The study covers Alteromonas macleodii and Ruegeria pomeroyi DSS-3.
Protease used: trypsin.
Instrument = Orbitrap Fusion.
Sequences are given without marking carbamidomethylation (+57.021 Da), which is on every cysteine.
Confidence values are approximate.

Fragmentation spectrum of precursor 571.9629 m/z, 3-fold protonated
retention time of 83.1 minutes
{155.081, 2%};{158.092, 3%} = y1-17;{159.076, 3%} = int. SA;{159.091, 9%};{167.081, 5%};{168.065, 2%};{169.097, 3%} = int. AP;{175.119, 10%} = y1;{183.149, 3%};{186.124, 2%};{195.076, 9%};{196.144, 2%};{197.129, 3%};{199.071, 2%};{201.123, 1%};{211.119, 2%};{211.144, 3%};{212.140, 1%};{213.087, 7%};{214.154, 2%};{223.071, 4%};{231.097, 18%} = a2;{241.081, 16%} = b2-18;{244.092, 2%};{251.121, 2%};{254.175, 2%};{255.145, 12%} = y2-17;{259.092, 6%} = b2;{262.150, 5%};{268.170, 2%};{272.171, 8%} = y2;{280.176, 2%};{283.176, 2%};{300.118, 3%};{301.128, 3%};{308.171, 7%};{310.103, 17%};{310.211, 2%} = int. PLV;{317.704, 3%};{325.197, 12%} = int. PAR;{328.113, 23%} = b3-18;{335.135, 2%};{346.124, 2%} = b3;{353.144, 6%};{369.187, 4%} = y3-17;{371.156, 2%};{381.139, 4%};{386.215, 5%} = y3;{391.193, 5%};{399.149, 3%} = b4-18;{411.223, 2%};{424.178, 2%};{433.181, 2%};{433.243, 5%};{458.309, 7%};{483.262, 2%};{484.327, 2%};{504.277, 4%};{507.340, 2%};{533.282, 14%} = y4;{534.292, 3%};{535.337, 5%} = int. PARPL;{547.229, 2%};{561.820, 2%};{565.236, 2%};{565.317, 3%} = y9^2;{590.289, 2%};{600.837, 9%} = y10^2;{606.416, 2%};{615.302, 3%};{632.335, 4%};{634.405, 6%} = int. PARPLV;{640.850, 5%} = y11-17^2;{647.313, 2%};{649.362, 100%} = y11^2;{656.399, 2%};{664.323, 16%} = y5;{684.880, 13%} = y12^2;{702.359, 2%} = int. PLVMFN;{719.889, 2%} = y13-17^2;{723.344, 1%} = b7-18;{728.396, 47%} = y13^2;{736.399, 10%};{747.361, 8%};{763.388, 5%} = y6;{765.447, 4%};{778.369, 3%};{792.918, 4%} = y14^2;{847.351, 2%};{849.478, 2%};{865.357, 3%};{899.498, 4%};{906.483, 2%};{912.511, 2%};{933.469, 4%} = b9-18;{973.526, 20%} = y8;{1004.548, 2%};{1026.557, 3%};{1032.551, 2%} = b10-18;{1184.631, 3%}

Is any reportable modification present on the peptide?
No, none.

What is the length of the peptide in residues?
Peptide length = 15 residues.

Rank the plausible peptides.
EESAPARPLVMFNPR
Estimated probability: 99%
Further peaks fit a co-eluting peptide: LPNHANMWDQIESR, charge 3, m/z 570.94; its peaks: 211.144 = b2, 262.150 = y2, 391.193 = y3, 504.277 = y4, 632.335 = y5, 747.361 = y6, 778.369 = b7